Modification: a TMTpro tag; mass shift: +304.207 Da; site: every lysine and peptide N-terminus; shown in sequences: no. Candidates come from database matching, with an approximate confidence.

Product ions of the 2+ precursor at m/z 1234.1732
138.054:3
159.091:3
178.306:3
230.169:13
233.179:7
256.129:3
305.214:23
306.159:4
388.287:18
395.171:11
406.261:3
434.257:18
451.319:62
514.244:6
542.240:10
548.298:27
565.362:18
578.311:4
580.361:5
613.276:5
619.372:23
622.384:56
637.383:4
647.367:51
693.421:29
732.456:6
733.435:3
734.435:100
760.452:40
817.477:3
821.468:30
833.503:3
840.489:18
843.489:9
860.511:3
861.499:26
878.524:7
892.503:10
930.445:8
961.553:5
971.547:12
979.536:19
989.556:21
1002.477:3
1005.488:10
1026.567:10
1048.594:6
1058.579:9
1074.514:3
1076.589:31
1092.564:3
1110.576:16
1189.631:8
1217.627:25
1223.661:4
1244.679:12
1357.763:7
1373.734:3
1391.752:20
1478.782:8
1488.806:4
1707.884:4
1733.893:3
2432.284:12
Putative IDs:
1. ENVLTQSPAIMSASPGEK	near certain, 99%
Chemical formula: C94[13C]14H181N23[15N]4O35S | Explained intensity: 67% | Measured neutral mass: 2466.332 Da
Annotation:
m/z 451.32: y_1
m/z 580.36: y_2
m/z 637.38: y_3
m/z 734.44: y_4
m/z 821.47: y_5
m/z 892.50: y_6
m/z 979.54: y_7
m/z 1110.58: y_8
m/z 1223.66: y_9
m/z 1391.75: y_11
m/z 1478.78: y_12
m/z 1707.88: y_14
m/z 434.26: b_1
m/z 548.30: b_2
m/z 647.37: b_3
m/z 760.45: b_4
m/z 861.50: b_5
m/z 989.56: b_6
m/z 1076.59: b_7
m/z 1244.68: b_9
m/z 1357.76: b_10
m/z 1488.81: b_11
m/z 1733.89: b_14
m/z 1092.56: y_8-H2O
m/z 1373.73: y_11-H2O
m/z 843.49: b_5-H2O
m/z 971.55: b_6-H2O
m/z 1058.58: b_7-H2O
m/z 406.26: a_1
m/z 619.37: a_3
m/z 732.46: a_4
m/z 833.50: a_5
m/z 1048.59: a_7
m/z 256.13: int SPA
m/z 305.21: tag ion

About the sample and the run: The sample was obtained from Mus musculus. Conditions of this sample: strain: C57BL/6J; genotype: wild type; mixed in run: ages 6, 15, 24 and 30 months. Digestion of the proteins employed trypsin. Run on Orbitrap Fusion Lumos.